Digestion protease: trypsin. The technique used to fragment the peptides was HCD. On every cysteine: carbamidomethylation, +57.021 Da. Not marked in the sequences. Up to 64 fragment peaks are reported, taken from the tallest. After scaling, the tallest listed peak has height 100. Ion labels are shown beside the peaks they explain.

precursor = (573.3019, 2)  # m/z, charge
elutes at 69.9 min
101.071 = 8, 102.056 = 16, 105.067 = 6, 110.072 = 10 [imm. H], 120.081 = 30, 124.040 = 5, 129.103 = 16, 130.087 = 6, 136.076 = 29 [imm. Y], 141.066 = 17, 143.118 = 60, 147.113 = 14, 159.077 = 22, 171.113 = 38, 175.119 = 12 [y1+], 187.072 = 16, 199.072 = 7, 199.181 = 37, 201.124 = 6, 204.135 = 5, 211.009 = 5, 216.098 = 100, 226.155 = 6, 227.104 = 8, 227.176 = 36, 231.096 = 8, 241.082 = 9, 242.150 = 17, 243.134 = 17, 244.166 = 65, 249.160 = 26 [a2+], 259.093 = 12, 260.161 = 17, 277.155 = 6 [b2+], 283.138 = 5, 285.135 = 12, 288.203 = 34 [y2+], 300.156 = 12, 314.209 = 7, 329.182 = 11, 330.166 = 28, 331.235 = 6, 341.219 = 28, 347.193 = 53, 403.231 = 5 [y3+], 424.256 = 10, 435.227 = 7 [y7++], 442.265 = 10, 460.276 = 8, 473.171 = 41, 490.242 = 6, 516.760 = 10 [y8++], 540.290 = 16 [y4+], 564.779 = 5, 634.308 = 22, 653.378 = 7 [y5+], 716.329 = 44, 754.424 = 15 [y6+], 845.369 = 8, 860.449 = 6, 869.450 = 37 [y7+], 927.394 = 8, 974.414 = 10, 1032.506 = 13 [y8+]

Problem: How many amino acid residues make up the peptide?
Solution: 9 residues.

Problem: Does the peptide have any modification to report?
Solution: No, none.

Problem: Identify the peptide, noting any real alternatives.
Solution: IYDTIHDIR
Chance of being right: 99%
Probably mixed in: GLEEPEMDPK (2+, m/z 572.76): 147.113 = y1+ | 171.113 = b2+ | 244.166 = y2+ | 300.156 = b3+ | 716.329 = y6+ | 845.369 = y7+ | 974.414 = y8+